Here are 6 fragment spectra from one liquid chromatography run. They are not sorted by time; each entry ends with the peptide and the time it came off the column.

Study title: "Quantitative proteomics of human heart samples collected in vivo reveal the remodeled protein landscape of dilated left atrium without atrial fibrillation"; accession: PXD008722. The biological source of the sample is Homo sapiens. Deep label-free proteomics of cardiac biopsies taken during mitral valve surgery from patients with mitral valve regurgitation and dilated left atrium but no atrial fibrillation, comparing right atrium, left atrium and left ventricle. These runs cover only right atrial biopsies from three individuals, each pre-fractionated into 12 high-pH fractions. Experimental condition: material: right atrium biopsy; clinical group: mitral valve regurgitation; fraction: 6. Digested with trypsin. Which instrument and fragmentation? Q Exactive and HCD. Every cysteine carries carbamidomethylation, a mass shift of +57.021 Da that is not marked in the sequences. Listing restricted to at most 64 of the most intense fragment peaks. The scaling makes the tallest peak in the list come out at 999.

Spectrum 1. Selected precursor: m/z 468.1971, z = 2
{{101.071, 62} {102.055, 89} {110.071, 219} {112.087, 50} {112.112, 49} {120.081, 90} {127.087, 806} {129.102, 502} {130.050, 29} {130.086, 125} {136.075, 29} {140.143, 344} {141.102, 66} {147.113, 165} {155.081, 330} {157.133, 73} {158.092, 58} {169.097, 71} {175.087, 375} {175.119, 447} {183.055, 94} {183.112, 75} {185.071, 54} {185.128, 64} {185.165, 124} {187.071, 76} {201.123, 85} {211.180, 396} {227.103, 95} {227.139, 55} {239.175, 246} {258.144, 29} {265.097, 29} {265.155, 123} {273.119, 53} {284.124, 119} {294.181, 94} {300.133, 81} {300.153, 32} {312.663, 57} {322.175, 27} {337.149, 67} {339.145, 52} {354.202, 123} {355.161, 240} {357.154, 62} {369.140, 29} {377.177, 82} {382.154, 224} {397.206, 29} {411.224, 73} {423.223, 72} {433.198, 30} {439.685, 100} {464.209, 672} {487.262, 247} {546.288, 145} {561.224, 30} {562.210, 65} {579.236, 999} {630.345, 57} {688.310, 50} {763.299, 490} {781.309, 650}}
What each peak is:
ion	m/z
immonium R-NH3	112.087
a_2	127.087
b_2	155.081
y_1-NH3	158.092
y_1	175.119
y_2-NH3	273.119
PW(ox) internal	300.133
b_3-H2O	339.145
b_3	357.154
y_3	377.177
y_6-H2O++	382.154
y_7++	439.685
y_4	464.209
y_5-H2O	561.224
y_5-NH3	562.210
y_5	579.236
y_6-H2O	763.299
y_6	781.309
Likeliest peptide: GPW(ox)DSSDR, strong
Recorded at 11.0 min

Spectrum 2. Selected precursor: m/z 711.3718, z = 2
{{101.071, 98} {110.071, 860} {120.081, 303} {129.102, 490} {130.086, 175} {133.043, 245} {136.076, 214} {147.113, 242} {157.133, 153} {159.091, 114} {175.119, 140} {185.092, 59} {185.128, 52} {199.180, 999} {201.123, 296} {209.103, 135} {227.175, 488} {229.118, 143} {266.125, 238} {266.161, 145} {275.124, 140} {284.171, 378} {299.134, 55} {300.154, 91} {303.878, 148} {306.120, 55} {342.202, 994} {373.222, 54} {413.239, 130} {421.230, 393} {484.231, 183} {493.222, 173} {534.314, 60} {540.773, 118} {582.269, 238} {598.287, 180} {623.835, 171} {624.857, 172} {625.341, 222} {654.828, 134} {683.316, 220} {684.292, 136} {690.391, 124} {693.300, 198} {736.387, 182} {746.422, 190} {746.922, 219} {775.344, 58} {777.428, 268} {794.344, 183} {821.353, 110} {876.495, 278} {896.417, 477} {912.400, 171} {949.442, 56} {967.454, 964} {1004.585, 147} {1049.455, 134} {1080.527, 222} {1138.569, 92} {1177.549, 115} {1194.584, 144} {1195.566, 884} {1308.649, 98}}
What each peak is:
ion	m/z
immonium H	110.071
y_1-H2O	129.102
y_1-NH3	130.086
immonium C(cam)	133.043
y_1	147.113
IA-CO internal	157.133
immonium W	159.091
IA internal	185.128
a_2	199.180
LD-CO internal	201.123
b_2	227.175
LD internal	229.118
y_2-H2O	266.161
HH internal	275.124
y_2	284.171
DIA internal	300.154
b_3	342.202
LDIA internal	413.239
y_3	421.230
y_7++	484.231
y_4	534.314
y_8++	540.773
y_9++	598.287
y_10++	654.828
y_5	736.387
y_6	896.417
y_7	967.454
b_9	1138.569
y_9-H2O	1177.549
y_9	1195.566
y_10	1308.649
Likeliest peptide: LLDIACW(ox)IHHK, strong
Recorded at 41.6 min

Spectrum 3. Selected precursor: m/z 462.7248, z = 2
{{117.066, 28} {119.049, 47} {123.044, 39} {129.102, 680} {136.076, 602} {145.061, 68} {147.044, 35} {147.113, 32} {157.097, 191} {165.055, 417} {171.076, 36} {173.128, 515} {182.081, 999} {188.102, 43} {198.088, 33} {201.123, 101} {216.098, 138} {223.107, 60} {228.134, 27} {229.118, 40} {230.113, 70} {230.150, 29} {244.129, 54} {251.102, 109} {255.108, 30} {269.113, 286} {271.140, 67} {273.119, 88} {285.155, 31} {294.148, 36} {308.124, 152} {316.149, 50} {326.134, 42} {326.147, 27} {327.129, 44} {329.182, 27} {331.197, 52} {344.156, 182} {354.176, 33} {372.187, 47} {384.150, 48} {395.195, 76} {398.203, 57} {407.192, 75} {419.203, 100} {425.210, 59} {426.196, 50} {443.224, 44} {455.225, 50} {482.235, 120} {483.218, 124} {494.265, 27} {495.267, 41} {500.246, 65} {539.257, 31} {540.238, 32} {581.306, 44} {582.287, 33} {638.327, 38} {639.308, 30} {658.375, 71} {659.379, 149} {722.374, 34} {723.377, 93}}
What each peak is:
ion	m/z
GS-CO internal	117.066
a_2	129.102
immonium Y	136.076
GS internal	145.061
b_2	157.097
y_1	182.081
NT-CO internal	188.102
NT-H2O internal	198.088
NT internal	216.098
GAV internal	228.134
TGA internal	230.113
VGS internal	244.129
y_2-H2O	251.102
NTG-H2O internal	255.108
y_2	269.113
b_3	271.140
NTG internal	273.119
GAVG internal	285.155
y_3-H2O	308.124
y_3	326.134
TGAV internal	329.182
NTGA internal	344.156
b_4-H2O	354.176
b_4	372.187
y_4-H2O	407.192
b_6-H2O	482.235
b_6-NH3	483.218
b_6	500.246
b_7-H2O	581.306
b_7-NH3	582.287
b_8-H2O	638.327
b_8-NH3	639.308
Likeliest peptide: GVNTGAVGSY, very strong
Recorded at 24.7 min

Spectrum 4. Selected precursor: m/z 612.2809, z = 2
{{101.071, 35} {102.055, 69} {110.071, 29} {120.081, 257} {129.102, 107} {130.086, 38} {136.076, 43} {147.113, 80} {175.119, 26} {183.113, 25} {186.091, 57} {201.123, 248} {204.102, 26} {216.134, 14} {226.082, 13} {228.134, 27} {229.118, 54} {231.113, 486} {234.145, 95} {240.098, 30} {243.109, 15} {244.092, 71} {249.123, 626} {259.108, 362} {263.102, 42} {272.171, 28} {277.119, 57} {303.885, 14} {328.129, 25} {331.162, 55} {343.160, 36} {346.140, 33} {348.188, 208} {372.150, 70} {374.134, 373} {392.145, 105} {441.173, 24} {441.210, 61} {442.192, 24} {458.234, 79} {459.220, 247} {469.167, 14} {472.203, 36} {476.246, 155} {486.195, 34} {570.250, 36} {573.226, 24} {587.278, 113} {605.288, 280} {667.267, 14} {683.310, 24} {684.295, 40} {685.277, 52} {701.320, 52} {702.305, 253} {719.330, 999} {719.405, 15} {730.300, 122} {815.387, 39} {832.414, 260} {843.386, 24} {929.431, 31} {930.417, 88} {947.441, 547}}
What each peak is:
ion	m/z
immonium Q	101.071
a_1	102.055
immonium F	120.081
y_1-H2O	129.102
y_1-NH3	130.086
y_1	147.113
DI-CO internal	201.123
y_2-H2O	216.134
IN internal	228.134
DI internal	229.118
y_2	234.145
QN internal	243.109
NQ(deam) internal	244.092
a_2	249.123
b_2-H2O	259.108
FD internal	263.102
b_2	277.119
y_3-NH3	331.162
DIN internal	343.160
y_3	348.188
NQ(deam)Q internal	372.150
b_3-H2O	374.134
b_3	392.145
y_4-H2O	458.234
y_4-NH3	459.220
DINQ(deam) internal	472.203
y_4	476.246
NQ(deam)QN internal	486.195
y_5-H2O	587.278
y_5	605.288
y_6-H2O	701.320
y_6-NH3	702.305
y_6	719.330
b_6-H2O	730.300
y_7-NH3	815.387
y_7	832.414
y_8-H2O	929.431
y_8-NH3	930.417
y_8	947.441
Likeliest peptide: EFDINQ(deam)QNSK, very strong
Recorded at 20.5 min

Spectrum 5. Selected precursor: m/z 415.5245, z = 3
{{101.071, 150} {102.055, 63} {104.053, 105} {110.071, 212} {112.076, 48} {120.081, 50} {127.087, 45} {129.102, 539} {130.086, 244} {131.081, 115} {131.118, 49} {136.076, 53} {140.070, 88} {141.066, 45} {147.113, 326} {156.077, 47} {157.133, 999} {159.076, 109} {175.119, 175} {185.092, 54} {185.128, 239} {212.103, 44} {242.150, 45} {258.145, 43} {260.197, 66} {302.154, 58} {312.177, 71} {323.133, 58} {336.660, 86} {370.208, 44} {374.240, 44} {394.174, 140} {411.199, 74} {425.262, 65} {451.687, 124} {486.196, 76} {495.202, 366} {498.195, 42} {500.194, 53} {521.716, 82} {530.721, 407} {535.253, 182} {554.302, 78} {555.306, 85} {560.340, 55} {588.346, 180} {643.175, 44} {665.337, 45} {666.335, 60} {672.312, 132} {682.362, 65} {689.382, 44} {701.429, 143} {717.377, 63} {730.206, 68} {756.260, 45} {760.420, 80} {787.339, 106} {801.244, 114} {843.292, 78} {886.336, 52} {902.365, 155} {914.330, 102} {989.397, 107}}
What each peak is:
ion	m/z
immonium H	110.071
y_1-H2O	129.102
y_1-NH3	130.086
AS-CO internal	131.081
AS-H2O internal	141.066
y_1	147.113
a_2	157.133
AS internal	159.076
b_2	185.128
y_2	260.197
y_5++	336.660
y_6++	394.174
y_7++	451.687
y_8-H2O++	486.196
y_8++	495.202
y_9-H2O++	521.716
y_9++	530.721
y_4	535.253
y_5	672.312
y_6	787.339
y_7	902.365
y_8	989.397
Likeliest peptide: ALASDDHCN(deam)LK, very strong
Recorded at 14.1 min

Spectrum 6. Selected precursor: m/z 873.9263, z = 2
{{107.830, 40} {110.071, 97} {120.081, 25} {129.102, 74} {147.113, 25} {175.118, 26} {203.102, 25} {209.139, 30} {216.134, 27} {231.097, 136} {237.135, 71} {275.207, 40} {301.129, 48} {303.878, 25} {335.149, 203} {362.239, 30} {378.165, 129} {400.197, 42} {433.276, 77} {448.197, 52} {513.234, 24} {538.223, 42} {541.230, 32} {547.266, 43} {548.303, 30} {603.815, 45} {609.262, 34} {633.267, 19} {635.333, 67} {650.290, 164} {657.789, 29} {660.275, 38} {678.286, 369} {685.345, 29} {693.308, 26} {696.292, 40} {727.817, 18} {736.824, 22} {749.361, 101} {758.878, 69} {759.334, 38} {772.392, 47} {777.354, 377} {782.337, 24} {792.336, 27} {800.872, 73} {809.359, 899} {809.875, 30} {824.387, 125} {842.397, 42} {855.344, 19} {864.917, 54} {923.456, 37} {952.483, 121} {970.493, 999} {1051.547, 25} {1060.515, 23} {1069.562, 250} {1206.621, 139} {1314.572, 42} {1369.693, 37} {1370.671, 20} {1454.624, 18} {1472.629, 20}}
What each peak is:
ion	m/z
immonium H	110.071
immonium F	120.081
y_1-H2O	129.102
y_1	147.113
a_2	203.102
HV-CO internal	209.139
SK internal	216.134
b_2	231.097
HV internal	237.135
y_2	275.207
YH internal	301.129
y_3	362.239
b_3	378.165
YHV internal	400.197
y_4	433.276
FYH internal	448.197
a_4	513.234
PTHSD internal	538.223
b_4	541.230
FYHV internal	547.266
y_5	548.303
y_11++	603.815
PTHSDA internal	609.262
y_6	635.333
a_5	650.290
b_11++	657.789
b_5-H2O	660.275
b_5	678.286
y_12++	685.345
b_12++	693.308
b_13-H2O++	727.817
b_13++	736.824
a_6	749.361
y_13++	758.878
y_7	772.392
b_6	777.354
b_14++	800.872
p-H2O++	864.917
y_9-H2O	952.483
y_9	970.493
y_10-H2O	1051.547
y_10	1069.562
y_11	1206.621
b_11	1314.572
y_12	1369.693
b_13-H2O	1454.624
b_13	1472.629
Likeliest peptide: TEFYHVPTHSDASKK, very strong
Recorded at 15.3 min